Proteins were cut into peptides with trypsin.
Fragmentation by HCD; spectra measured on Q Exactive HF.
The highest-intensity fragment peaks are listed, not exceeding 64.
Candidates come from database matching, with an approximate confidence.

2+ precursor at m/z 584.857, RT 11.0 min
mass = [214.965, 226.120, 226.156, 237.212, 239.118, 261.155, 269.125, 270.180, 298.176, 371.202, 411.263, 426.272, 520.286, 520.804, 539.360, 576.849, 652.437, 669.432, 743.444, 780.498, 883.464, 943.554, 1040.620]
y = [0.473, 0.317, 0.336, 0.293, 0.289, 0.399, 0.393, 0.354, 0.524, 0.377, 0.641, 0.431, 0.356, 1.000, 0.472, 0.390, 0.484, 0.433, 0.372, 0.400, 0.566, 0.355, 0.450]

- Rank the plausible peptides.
  * KPK[+72.0211]IIQQNK [very likely]

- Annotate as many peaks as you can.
  261.155 [y2]; 743.444 [y6]; 943.554 [y7]; 1040.620 [y8]; 520.804 [y8++]; 226.156 [b2]; 426.272 [b3]; 539.360 [b4]; 270.180 [b4++]; 652.437 [b5]; 780.498 [b6]; 371.202 [y3-H2O]; 298.176 [int PK[+72.0211]]; 411.263 [int PK[+72.0211]I]

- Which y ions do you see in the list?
  y2, y6, y7 and y8.

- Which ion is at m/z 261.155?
  It is y2 at m/z 261.155: the last 2 residues (NK), charge 1+.